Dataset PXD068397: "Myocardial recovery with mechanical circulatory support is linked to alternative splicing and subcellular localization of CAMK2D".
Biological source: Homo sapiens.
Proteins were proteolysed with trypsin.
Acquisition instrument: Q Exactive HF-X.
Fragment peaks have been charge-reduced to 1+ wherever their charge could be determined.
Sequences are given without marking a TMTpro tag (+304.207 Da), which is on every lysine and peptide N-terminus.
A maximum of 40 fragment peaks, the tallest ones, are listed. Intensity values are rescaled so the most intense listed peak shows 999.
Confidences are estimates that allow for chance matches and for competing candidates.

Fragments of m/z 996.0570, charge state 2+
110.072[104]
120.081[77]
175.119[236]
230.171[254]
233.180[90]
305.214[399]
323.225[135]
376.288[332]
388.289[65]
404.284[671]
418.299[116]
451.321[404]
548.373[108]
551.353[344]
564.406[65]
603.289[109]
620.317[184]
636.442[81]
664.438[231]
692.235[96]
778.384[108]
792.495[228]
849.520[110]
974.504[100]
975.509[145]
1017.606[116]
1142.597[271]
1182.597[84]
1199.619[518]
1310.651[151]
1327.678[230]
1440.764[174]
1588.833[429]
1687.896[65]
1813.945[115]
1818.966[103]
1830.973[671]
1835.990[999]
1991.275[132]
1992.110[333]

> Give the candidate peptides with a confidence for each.
VFLQGPAPVGTPSFNR, confident

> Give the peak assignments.
- imm F, 120.081
- y1, 175.119
- whole tag, 305.214
- a1, 376.288
- b1, 404.284
- b2, 551.353
- y5-NH3, 603.289
- y5, 620.317
- a3, 636.442
- b3, 664.438
- y7, 778.384
- b4, 792.495
- b5, 849.520
- y9, 974.504
- b7, 1017.606
- y11, 1142.597
- y12-NH3, 1182.597
- y12, 1199.619
- y13-NH3, 1310.651
- y13, 1327.678
- y14, 1440.764

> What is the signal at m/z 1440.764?
Identity of m/z 1440.764: y14 - the last 14 residues (LQGPAPVGTPSFNR), charge 1+.

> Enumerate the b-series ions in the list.
b1, b2, b3, b4, b5 and b7.

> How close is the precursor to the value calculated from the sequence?
By calculation the m/z is 996.0553, which means an error of +1.7 ppm.